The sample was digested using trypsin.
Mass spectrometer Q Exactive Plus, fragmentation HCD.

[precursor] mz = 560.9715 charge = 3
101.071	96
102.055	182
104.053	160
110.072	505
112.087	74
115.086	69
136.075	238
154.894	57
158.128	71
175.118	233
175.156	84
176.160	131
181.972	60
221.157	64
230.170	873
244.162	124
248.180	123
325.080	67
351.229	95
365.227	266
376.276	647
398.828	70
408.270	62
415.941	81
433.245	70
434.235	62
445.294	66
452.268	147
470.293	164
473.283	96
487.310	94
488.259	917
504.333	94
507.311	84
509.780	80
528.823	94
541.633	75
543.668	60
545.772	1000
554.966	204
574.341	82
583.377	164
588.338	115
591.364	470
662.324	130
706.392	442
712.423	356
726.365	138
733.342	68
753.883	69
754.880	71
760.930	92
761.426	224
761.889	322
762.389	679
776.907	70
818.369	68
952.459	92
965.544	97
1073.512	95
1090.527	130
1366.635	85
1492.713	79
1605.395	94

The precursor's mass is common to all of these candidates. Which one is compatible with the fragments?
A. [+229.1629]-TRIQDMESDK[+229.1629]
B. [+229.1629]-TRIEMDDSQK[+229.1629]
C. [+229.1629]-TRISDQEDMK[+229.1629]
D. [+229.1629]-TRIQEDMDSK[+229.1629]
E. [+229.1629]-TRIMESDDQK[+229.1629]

Candidate B. Count the b and y ions that match: 3 for A, 10 for B, 4 for C, 3 for D and 4 for E.

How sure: very strong
Fragment assignments: 101.071 is immonium Q | 102.055 is immonium E | 104.053 is immonium M | 112.087 is immonium R-NH3 | 230.170 is tag ion | 244.162 is b2²⁺ | 365.227 is b4²⁺ | 376.276 is y1 | 470.293 is b2-NH3 | 488.259 is b6²⁺ | 504.333 is y2 | 545.772 is b7²⁺ | 554.966 is p-H2O³⁺ | 574.341 is y3-NH3 | 583.377 is b3-NH3 | 591.364 is y3 | 706.392 is y4 | 712.423 is b4-NH3 | 952.459 is y6 | 1073.512 is b7-NH3 | 1090.527 is b7